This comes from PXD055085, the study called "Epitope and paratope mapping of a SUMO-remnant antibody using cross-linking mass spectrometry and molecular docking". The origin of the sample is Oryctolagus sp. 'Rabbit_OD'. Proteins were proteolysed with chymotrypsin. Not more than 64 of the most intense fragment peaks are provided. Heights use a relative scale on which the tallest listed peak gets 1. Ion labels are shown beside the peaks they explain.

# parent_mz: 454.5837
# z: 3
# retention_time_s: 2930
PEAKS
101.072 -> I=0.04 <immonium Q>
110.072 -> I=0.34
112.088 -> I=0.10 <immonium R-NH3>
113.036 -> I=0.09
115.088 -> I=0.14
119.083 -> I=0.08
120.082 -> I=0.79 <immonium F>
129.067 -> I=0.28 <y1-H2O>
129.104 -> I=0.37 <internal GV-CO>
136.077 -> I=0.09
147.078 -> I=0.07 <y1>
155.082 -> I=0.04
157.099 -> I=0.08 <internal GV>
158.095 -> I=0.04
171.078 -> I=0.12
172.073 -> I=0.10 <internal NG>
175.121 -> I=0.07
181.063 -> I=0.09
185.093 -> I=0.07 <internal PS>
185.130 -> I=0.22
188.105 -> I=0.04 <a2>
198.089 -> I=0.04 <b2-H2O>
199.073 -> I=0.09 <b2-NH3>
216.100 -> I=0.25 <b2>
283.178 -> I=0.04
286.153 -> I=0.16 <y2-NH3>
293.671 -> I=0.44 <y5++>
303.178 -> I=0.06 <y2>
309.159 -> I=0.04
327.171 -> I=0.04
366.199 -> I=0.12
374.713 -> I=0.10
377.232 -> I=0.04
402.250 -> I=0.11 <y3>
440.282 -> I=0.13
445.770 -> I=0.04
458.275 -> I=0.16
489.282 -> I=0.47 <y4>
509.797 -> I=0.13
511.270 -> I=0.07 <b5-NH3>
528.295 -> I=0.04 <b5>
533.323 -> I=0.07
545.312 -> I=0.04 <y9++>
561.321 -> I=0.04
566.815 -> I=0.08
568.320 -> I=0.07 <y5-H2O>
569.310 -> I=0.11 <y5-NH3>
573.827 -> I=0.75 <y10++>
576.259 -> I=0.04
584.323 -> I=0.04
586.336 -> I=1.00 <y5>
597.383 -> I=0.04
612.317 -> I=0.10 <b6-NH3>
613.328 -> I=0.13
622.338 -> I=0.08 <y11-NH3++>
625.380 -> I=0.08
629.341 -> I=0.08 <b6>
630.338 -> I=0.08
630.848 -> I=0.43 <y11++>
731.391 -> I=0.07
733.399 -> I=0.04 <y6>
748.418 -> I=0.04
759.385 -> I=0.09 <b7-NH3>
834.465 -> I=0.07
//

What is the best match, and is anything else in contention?
TNGVRTFPSVRQ
Certainty: confident